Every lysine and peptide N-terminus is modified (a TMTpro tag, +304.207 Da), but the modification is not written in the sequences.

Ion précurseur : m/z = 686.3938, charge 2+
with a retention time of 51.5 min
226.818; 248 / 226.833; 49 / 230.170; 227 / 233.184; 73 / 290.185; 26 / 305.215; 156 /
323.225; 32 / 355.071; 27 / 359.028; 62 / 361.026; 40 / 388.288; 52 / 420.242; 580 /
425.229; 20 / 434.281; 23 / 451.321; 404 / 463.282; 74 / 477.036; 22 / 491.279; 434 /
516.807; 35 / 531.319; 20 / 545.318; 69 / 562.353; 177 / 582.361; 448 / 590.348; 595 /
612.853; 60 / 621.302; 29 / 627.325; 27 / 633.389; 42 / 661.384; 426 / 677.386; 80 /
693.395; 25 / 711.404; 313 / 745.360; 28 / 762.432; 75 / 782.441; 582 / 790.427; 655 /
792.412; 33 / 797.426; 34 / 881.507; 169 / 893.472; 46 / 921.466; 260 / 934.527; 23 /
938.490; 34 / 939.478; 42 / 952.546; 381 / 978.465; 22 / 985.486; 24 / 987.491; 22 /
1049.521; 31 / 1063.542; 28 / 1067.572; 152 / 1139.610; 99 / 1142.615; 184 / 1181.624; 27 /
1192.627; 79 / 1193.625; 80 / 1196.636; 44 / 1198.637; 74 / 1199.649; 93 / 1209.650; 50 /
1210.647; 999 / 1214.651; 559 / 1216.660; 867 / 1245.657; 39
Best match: DAVAEMK, secure
Molecular formula: C47[13C]14H104N10[15N]4O18S
Calculated monoisotopic mass: 1370.7725 Da
Precursor mass error: +0.4 ppm
Bonds covered: 6 of 6
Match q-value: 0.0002
Order not fixed by the main ion series: none
Marked peaks: 451.321 is y1+, 582.361 is y2+, 711.404 is y3+, 782.441 is y4+, 881.507 is y5+, 952.546 is y6+, 420.242 is b1+, 491.279 is b2+, 590.348 is b3+, 661.384 is b4+, 790.427 is b5+, 921.466 is b6+, 693.395 is y3-H2O+, 934.527 is y6-H2O+, 463.282 is a2+, 562.353 is a3+, 633.389 is a4+, 762.432 is a5+, 893.472 is a6+, 677.386 is parent-H2O++, 305.215 is intact tag

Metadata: The protease here was trypsin. These spectra were measured on Orbitrap Fusion Lumos.